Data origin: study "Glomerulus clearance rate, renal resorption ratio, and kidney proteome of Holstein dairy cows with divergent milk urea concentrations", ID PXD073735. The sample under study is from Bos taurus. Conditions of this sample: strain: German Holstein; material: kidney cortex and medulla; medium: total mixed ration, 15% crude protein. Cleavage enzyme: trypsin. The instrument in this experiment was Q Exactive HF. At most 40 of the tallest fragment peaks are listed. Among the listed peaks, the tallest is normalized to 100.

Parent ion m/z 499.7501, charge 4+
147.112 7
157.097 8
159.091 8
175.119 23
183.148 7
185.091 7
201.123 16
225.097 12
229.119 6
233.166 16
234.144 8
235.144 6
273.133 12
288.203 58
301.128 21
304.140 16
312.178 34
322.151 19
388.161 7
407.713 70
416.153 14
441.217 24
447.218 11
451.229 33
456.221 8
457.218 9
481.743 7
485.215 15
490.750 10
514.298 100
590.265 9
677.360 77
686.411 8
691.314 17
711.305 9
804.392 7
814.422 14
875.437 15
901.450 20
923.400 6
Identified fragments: 175.119: y1; 312.178: y2; 590.265: y4; 691.314: y5; 804.392: y6; 875.437: y7; 229.119: b2; 201.123: a2
Proposed peptide: VEVRPMM(ox)YVALTYDHR
Certainty: weak
Runners-up: VEVRPM(ox)MYVALTYDHR - weak
The fragments leave the site open.
Organism: Bos taurus